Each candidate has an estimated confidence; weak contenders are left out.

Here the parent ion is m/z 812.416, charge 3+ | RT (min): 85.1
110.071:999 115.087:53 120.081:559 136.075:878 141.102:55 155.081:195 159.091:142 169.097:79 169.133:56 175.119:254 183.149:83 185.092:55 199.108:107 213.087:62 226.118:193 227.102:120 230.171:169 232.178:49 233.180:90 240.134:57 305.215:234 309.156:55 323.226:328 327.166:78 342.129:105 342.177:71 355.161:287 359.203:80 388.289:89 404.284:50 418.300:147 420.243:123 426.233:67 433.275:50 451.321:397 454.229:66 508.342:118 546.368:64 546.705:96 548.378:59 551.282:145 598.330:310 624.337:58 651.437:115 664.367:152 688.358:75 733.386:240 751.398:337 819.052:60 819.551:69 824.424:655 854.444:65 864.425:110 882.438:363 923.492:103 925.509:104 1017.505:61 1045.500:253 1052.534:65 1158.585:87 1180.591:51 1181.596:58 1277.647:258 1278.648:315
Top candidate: [TMTpro]-DMISMYLPGAEVPEPAAPSR (99%)
Molecular formula: C101[13C]7H172N24[15N]2O33S2; Monoisotopic mass: 2434.2197 Da; Share of listed intensity explained: 60%; Measured neutral mass: 2434.226 Da; Stretches of unproven order: G9-A10, P13-E14, P15-A17, P18-S19
Fragment ions:
ion	m/z
Y immonium	136.075
internal PA-28	141.102
internal PG	155.081
internal PA	169.097
y1	175.119
internal PS	185.092
internal PE-28	199.108
internal PGA	226.118
internal PE	227.102
internal PAA	240.134
intact tag	305.215
internal AAPS	327.166
y3-17	342.177
internal PGAE	355.161
y3	359.203
b1	420.243
internal PGAEV	454.229
b2	551.282
y6	598.330
b3	664.367
b4-18	733.386
b4	751.398
y8	824.424
a5	854.444
b5-18	864.425
b5	882.438
y9	923.492
a6	1017.505
b6	1045.500
y10	1052.534
b7	1158.585
y12	1180.591
y12 13C	1181.596
y13	1277.647
y13 13C	1278.648

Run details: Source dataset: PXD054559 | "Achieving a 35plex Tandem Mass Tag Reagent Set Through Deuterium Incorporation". Biological source: Homo sapiens. Protease used: trypsin. Fragmentation by HCD.